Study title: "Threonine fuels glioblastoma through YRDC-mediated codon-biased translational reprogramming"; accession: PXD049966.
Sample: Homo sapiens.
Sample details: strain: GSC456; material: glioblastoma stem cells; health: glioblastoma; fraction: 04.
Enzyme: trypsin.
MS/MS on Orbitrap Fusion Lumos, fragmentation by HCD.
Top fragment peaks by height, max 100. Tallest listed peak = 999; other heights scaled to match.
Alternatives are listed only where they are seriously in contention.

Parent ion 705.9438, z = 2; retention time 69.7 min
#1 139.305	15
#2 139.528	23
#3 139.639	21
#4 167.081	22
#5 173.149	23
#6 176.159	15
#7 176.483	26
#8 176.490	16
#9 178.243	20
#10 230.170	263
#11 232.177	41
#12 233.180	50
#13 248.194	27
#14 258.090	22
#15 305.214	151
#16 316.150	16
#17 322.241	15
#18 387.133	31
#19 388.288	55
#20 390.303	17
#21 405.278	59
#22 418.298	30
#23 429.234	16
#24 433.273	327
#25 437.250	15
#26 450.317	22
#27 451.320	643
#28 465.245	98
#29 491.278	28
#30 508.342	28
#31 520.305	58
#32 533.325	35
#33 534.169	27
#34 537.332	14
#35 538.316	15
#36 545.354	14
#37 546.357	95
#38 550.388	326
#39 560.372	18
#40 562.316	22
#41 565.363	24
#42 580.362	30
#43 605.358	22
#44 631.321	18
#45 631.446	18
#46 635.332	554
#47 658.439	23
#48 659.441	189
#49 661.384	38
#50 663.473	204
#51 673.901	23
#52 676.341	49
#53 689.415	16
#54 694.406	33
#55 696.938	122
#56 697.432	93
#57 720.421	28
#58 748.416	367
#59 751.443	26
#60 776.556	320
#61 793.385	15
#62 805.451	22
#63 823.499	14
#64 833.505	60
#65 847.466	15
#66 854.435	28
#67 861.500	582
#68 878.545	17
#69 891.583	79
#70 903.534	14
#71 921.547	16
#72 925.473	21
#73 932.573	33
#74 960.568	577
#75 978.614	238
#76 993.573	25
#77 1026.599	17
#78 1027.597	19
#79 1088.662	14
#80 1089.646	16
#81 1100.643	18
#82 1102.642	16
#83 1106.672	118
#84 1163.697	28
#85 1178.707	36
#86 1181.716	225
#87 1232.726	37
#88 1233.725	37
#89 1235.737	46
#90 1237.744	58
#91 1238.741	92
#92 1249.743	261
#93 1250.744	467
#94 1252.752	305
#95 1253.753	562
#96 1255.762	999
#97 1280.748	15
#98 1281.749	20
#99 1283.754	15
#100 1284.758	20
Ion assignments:
* 305.21 = cleaved tag
* 316.15 = int. SDL
* 405.28 = a1
* 429.23 = int. SDLL
* 433.27 = b1
* 451.32 = y1
* 520.31 = b2
* 550.39 = y2
* 635.33 = b3
* 663.47 = y3
* 696.94 = precursor-18^2
* 697.43 = precursor-17^2
* 720.42 = a4
* 748.42 = b4
* 776.56 = y4
* 833.51 = a5
* 861.50 = b5
* 891.58 = y5
* 932.57 = a6
* 960.57 = b6
* 978.61 = y6
Best candidate: [TMTpro]-QSDLLVK[TMTpro]
Estimated confidence: near certain, 99%
Other contenders: -
Modifications: a TMTpro tag on the N-terminus and a TMTpro tag on K7 | Calculated monoisotopic mass: 1409.8739 Da | Bonds covered: 6 of 6 | Protein's organism: Homo sapiens | Order not fixed by the main ion series: none
Likely interfering peptide: [TMTpro]-ADAVWNK[TMTpro] (2+, m/z 706.41): b2 491.28, b3 562.32, y2 565.36, b4 661.38, y3 751.44, b5 847.47, y5 921.55